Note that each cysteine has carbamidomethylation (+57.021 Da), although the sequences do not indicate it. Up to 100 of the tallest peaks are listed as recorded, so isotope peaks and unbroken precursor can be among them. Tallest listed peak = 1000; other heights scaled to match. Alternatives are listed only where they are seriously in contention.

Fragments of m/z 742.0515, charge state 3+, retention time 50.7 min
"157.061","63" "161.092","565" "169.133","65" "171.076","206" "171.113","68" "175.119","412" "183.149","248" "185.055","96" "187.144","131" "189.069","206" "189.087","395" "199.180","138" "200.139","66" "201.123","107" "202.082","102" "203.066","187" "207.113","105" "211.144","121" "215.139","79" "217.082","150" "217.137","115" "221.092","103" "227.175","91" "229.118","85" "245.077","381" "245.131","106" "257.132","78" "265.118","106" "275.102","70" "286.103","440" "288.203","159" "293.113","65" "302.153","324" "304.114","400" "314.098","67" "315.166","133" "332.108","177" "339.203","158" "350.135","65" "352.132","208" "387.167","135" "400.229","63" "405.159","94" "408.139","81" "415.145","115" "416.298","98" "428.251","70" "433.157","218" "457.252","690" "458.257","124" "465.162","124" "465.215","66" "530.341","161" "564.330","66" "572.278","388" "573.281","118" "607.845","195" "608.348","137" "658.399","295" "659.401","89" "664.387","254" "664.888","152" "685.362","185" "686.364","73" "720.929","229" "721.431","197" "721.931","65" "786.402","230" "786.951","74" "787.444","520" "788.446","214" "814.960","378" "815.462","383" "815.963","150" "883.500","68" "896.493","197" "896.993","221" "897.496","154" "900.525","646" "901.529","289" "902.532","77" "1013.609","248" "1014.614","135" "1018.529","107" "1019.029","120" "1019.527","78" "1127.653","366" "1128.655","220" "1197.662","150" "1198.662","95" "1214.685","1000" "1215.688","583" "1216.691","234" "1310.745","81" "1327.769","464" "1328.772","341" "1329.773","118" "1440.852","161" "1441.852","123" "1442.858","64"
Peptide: TSDEYGMLLSNLLEQNKIR, 99%
PTMs: none | Formula: C95H158N26O33S | Precursor error: +5.5 ppm | Explained intensity: 83% | Residues whose order the peaks leave open: T1-S2, G6-M7
Matched peaks: y1 (175.119) | y2 (288.203) | y3 (416.298) | y4 (530.341) | y5 (658.399) | y6 (787.444) | y7 (900.525) | y8 (1013.609) | y9 (1127.653) | y9(2+) (564.330) | y10 (1214.685) | y10(2+) (607.845) | y11 (1327.769) | y11(2+) (664.387) | y12 (1440.852) | y12(2+) (720.929) | y14(2+) (814.960) | y15(2+) (896.493) | y17(2+) (1018.529) | b2 (189.087) | b3 (304.114) | b4 (433.157) | y3-17(2+) (200.139) | y7-17 (883.500) | y10-17 (1197.662) | y11-17 (1310.745) | b2-18 (171.076) | b3-18 (286.103) | b4-18 (415.145) | a2 (161.092) | a4 (405.159) | internal SD-18 (185.055) | internal GM (189.069) | internal LL-28 (199.180) | internal LS (201.123) | internal SN (202.082) | internal SD (203.066) | internal DE-28 (217.082) | internal ML-28 (217.137) | internal YG (221.092) | internal LL (227.175) | internal DE (245.077) | internal ML (245.131) | internal EY-28 (265.118) | internal EY-18 (275.102) | internal EY (293.113) | internal GML (302.153) | internal SDE-18 (314.098) | internal LSN (315.166) | internal SDE (332.108) | internal EYG (350.135) | internal YGM (352.132) | internal DEY (408.139) | internal LLSN (428.251) | internal DEYG (465.162) | internal YGML (465.215) | y10(2+) 13C (608.348) | y5 13C (659.401) | y11(2+) 13C (664.888) | y12(2+) 13C (721.431) | y12(2+) 13C2 (721.931) | y6 13C (788.446) | y14(2+) 13C (815.462) | y14(2+) 13C2 (815.963) | y15(2+) 13C (896.993) | y15(2+) 13C2 (897.496) | y7 13C (901.529) | y7 13C2 (902.532) | y8 13C (1014.614) | y17(2+) 13C (1019.029) | y17(2+) 13C2 (1019.527) | y9 13C (1128.655) | y10-17 13C (1198.662) | y10 13C (1215.688) | y10 13C2 (1216.691) | y11 13C (1328.772) | y11 13C2 (1329.773) | y12 13C (1441.852) | y12 13C2 (1442.858)

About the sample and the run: Species: Roseburia intestinalis L1-82. Experimental condition: strain: L1-82; genome: PRJNA30005; medium: YCFA with 0.5% glucose; time: mid-exponential phase. Enzymatic digestion was performed using trypsin. The peptide ions were fragmented by HCD; the mass spectrometer was Q Exactive.